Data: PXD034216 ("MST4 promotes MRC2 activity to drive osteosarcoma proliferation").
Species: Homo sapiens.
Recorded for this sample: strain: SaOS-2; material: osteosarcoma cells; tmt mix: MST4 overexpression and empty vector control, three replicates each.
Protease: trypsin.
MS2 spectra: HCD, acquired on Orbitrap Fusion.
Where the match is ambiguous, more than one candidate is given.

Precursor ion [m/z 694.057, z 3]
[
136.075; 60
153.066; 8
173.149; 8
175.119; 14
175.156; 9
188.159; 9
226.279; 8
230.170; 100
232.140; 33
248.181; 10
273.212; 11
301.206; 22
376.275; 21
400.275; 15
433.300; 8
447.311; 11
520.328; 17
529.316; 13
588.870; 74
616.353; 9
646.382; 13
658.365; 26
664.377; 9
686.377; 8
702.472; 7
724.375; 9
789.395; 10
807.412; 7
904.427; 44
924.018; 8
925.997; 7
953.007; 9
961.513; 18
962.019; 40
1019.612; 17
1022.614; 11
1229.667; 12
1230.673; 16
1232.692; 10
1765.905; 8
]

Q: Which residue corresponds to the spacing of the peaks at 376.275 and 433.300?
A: A difference of 57.025 is observed; it matches glycine (G), residue mass 57.021.

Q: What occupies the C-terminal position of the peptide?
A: K, that is, lysine.

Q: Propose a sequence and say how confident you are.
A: [+229.1629]-AVEEMN[+0.9840]GK[+229.1629]EISGK[+229.1629]
Reliability: very strong, 99%
Competing matches: -

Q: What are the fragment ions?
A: [(230.170, "cleaved tag"), (588.870, "y7++"), (904.427, "b6"), (658.365, "b4"), (301.206, "b1"), (376.275, "y1"), (520.328, "y3"), (400.275, "b2"), (646.382, "y8++"), (529.316, "b3"), (273.212, "a1"), (789.395, "b5"), (724.375, "b9++"), (433.300, "y2")]

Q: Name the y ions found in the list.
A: y1, y2, y3, y7 and y8.

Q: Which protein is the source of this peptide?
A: Polyadenylate-binding protein 4 (PABPC4, Q13310), residues 247 to 259.